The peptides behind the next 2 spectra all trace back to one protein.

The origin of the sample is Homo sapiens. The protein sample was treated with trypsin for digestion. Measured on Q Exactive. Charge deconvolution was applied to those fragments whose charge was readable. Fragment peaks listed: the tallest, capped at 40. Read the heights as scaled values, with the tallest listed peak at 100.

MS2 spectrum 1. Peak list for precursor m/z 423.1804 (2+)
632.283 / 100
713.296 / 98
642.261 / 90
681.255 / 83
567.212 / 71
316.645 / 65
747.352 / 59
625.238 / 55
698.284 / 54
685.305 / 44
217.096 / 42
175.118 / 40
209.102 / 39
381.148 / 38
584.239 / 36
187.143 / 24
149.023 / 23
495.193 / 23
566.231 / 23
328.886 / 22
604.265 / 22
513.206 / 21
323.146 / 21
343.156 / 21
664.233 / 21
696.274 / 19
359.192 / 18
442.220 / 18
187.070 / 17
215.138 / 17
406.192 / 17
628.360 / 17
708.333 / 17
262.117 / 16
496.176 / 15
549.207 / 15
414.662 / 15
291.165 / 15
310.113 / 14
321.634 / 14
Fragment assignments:
513.21: y5
584.24: y6 +A
698.28: y7 +N
262.12: b2 +FN
642.26: b6
321.63: b6++
713.30: b7 +A
187.07: y2-NH3
495.19: y5-H2O
496.18: y5-NH3
566.23: y6-H2O
567.21: y6-NH3
681.26: y7-NH3
625.24: b6-NH3
696.27: b7-NH3
685.31: a7
414.66: prec-NH3++
209.10: internal-AH
310.11: internal-HGD
323.15: internal-NAH
381.15: internal-AHGD
Matches:
  FNAHGDAN | very high

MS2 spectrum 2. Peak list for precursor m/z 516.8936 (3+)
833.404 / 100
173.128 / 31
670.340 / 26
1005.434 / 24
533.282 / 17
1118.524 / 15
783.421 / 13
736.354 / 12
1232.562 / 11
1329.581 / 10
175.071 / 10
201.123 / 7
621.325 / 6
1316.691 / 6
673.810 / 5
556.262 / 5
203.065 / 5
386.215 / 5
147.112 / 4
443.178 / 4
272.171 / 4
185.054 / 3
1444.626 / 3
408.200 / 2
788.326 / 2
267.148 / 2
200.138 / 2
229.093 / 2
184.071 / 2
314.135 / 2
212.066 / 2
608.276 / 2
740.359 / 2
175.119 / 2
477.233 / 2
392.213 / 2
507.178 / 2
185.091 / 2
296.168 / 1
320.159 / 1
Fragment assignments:
175.12: y1 +R
272.17: y2 +P
386.22: y3 +N
533.28: y4 +F
267.15: y4++
670.34: y5 +H
783.42: y6 +L
392.21: y6++
1005.43: y7 +C(cys)
1118.52: y8 +L
1232.56: y9 +N
673.81: y10++ +N
203.07: b2 +DS
608.28: y9-NH3++
1329.58: y10-NH3
185.05: b2-H2O
175.07: a2
229.09: internal-NN
Matches:
  DSNNLC(cys)LHFNPR | high

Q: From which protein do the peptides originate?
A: Galectin-1 (LGALS1, P09382).

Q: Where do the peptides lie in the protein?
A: DSNNLCLHFNPR (38-49), FNAHGDAN (50-57).

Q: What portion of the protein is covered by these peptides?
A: 20 out of 135 residues (15%).